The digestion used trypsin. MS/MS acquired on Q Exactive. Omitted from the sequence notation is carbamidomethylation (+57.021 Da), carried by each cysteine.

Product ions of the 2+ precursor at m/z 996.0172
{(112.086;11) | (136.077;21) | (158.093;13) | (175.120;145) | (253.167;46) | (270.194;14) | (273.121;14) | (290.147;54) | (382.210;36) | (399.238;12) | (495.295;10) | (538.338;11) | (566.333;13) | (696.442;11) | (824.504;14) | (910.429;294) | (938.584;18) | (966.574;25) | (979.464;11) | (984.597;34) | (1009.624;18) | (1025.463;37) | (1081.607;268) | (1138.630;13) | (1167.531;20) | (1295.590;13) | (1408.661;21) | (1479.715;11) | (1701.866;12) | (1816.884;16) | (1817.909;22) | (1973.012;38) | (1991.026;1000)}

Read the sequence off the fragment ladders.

The precursor at m/z 996.0172, charge 2+, has a neutral mass of 1990.020 Da.

With water plus a proton (19.018) as the starting point, the y ladder from the C-terminus reads:
y1 175.120: +156.102 = R
y2 290.147: +115.027 = D
y(n) 910.429: +620.282 = a stretch that the mass alone does not identify
y(n) 1025.463: +115.034 = maybe D
y(n) 1167.531: +142.068 = maybe A + A
y(n) 1295.590: +128.059 = Q
y(n) 1408.661: +113.071 = L/I
y(n) 1479.715: +71.054 = A
Interval from the last y ion to the full peptide (MH+): 511.31 = a stretch that the mass alone does not identify

Beginning at a proton (1.007), read the b ions from the N-terminus:
b2 270.194: +269.187 = a gap (could be L/I + R, in either order)
b3 399.238: +129.044 = E
b(n) 696.442: +297.204 = a stretch that the mass alone does not identify
b(n) 824.504: +128.062 = Q
b(n) 966.574: +142.070 = maybe A + A
b(n) 1081.607: +115.033 = maybe D
b(n) 1138.630: +57.023 = G

Between the cleavages of b 399.238 and y 1479.715, by the precursor mass: 113.08 = L/I
Between the cleavages of b 1138.630 and y 290.147, by the precursor mass: 563.26 = a stretch that the mass alone does not identify

That gives [269.187 Da]ELALQ[142.070 Da][115.033 Da]G[563.26 Da]DR; these steps do not settle the rest. I and L are not distinguished.

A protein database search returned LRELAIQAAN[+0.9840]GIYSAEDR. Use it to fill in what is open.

269.187 = LR (calculated 269.185)
142.070 = AA (calculated 142.074)
115.033 = N[+0.9840] (calculated 115.027)
563.26 = IYSAE (calculated 563.259)
The peptide's calculated mass is 1990.012 Da.

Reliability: very strong
Annotated peaks:
112.086  imm. R-NH3
136.077  imm. Y
158.093  y1-NH3
175.120  y1
253.167  b2-NH3
270.194  b2
273.121  y2-NH3
290.147  y2
382.210  b3-NH3
399.238  b3
495.295  b4-NH3
566.333  b5-NH3
696.442  b6
824.504  b7
910.429  y8
938.584  a9
966.574  b9
1025.463  y9
1081.607  b10
1138.630  b11
1167.531  y11
1295.590  y12
1408.661  y13
1479.715  y14
1701.866  b16
1816.884  b17
1991.026  precursor